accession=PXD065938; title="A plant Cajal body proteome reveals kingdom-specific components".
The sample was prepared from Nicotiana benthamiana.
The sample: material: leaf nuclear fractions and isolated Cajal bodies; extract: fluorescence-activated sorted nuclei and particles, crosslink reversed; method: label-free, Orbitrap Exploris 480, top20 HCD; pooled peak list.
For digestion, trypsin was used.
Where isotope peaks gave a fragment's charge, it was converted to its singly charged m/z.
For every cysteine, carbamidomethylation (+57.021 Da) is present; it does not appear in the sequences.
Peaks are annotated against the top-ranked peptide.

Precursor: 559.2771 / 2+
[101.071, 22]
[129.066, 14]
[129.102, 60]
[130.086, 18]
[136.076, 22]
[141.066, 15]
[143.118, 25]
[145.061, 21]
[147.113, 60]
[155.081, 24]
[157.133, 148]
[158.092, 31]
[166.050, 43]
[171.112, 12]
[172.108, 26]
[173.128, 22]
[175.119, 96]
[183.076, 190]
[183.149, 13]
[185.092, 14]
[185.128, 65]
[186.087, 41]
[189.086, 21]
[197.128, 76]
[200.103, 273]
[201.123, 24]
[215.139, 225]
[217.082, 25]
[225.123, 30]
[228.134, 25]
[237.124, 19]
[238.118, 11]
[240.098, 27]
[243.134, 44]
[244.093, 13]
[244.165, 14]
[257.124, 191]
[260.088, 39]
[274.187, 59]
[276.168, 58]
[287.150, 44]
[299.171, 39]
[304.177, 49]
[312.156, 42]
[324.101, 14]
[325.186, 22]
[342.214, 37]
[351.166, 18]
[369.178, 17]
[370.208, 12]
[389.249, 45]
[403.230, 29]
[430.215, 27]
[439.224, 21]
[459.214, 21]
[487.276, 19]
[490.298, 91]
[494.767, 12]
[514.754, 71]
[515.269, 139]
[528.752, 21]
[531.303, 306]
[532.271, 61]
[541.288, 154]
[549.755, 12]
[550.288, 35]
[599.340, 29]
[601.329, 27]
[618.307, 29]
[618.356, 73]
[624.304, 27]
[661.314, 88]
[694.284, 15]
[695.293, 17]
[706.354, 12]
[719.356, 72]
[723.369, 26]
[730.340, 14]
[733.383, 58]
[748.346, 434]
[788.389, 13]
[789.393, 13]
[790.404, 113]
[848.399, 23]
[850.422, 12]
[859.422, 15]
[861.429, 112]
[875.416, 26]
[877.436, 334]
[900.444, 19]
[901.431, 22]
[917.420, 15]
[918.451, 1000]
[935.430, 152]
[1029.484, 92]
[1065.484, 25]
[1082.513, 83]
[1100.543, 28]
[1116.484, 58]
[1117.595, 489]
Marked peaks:
- 101.071: imm. Q
- 143.118: int GL-CO
- 158.092: y(1)-NH3
- 171.112: int GL
- 172.108: a(2)
- 173.128: int LS-CO
- 175.119: y(1)
- 183.076: b(2)-NH3
- 186.087: int QG
- 189.086: int SE-CO
- 200.103: b(2)
- 201.123: int LS
- 217.082: int SE
- 240.098: b(3)-NH3
- 257.124: b(3)
- 274.187: y(2)
- 299.171: int QGL
- 342.214: a(4)
- 370.208: b(4)
- 403.230: y(3)
- 514.754: y(9)-H2O++
- 532.271: y(4)
- 661.314: y(5)
- 730.340: y(6)-H2O
- 748.346: y(6)
- 861.429: y(7)
- 900.444: y(8)-H2O
- 901.431: y(8)-NH3
- 918.451: y(8)
- 1029.484: y(9)-NH3
Possible sequences: {"AQGLSEEEVR": "99%"}
Modified residues: none; Chemical formula: C45H76N14O19; Calculated mass: 1116.5411 Da; Share of listed intensity explained: 44%; Cleavages seen: 8 of 9; Residues the ladder does not order: A1-Q2